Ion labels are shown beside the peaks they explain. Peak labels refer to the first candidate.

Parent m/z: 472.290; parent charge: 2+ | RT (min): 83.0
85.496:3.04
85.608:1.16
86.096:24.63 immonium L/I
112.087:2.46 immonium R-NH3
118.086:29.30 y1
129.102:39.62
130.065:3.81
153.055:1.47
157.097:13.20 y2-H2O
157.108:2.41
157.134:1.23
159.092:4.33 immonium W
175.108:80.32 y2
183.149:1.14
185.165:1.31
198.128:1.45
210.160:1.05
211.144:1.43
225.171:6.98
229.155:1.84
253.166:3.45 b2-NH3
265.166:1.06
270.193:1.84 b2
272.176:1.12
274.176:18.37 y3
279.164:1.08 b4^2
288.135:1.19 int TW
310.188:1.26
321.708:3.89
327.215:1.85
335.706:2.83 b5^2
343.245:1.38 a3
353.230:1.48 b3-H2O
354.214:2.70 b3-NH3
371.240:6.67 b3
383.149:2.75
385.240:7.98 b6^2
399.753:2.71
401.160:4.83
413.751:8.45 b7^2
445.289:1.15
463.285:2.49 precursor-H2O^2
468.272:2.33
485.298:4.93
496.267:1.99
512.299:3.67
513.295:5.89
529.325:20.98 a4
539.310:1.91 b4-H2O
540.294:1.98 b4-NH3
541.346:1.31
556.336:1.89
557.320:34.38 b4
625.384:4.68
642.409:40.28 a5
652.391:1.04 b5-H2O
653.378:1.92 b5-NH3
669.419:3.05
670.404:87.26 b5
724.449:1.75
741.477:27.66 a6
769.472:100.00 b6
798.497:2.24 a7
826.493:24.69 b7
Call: RLTWIVGV
Certainty: 99%
Chemical formula: C45H74N12O10
Intensity explained: 82%
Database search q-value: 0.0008
Protein's organism: Homo sapiens
Observed mass: 942.565 Da
Residues the ladder does not order: R1-L2

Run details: Biological source: Homo sapiens. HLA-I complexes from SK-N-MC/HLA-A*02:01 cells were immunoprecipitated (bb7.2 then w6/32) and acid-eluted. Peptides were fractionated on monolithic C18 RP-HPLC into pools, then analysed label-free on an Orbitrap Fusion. Recorded for this sample: run type: fraction series; strain: SK-N-MC expressing HLA-A*02:01; material: cells; health: Ewing sarcoma; treatment: interferon gamma; dose: 100 IU/mL; time: 24 h; extract: HLA class I peptides (bb7.2 immunoprecipitation); fraction: 2. Was there a digestion step? No, the peptides were measured without protease treatment. Tandem mass spectra were obtained on Orbitrap Fusion by means of HCD fragmentation.